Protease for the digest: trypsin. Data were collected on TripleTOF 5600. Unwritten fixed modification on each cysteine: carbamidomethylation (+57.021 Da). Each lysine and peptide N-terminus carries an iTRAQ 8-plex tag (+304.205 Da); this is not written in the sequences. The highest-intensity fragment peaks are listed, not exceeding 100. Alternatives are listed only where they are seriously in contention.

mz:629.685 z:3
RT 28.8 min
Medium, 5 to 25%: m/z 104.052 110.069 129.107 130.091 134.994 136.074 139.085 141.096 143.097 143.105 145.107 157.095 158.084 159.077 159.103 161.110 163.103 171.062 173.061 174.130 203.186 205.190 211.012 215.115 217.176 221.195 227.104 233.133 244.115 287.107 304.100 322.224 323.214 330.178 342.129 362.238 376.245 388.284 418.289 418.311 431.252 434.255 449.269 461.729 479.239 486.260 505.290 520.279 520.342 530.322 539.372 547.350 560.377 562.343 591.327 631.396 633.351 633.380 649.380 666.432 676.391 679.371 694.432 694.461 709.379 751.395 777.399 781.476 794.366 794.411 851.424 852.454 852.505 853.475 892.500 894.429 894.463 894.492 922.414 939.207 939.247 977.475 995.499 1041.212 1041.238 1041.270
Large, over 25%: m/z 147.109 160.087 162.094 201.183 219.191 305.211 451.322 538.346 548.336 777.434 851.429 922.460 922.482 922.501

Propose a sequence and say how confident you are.
GSVMDGAIASGVSK (prob. 99%)

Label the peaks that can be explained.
[(104.052, "immonium M"), (305.211, "whole tag"), (362.238, "b1"), (431.252, "b2-H2O"), (449.269, "b2"), (451.322, "y1"), (520.342, "a3"), (530.322, "b3-H2O"), (538.346, "y2"), (548.336, "b3"), (679.371, "b4"), (694.432, "y4"), (781.476, "y5"), (794.411, "b5"), (851.424, "b6"), (852.505, "y6"), (894.463, "a7"), (922.460, "b7")]